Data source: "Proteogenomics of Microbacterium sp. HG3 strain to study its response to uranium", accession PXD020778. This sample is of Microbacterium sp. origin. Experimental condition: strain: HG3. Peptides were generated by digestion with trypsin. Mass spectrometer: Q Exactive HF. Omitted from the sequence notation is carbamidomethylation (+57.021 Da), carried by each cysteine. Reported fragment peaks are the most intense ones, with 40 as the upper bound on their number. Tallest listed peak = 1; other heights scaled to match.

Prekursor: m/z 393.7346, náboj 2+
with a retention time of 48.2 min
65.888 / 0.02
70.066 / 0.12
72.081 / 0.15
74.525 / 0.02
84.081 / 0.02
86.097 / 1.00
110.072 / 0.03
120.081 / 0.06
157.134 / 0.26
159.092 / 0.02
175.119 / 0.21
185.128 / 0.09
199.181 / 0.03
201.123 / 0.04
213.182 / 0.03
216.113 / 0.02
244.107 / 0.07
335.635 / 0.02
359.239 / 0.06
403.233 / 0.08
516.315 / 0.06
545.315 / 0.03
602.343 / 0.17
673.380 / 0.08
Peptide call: LAGWLAR
Conf.: 0.99
Modifications: none; Molecular formula: C37H59N11O8; Theoretical neutral mass: 785.4548 Da; Matched intensity: 75%; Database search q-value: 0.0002; Residues the ladder does not order: L5-A6
Peak labels: 86.097 (immonium L/I), 157.134 (a2), 159.092 (immonium W), 175.119 (y1), 185.128 (b2), 216.113 (int GW-CO), 244.107 (int GW), 359.239 (y3), 545.315 (y4), 602.343 (y5), 673.380 (y6)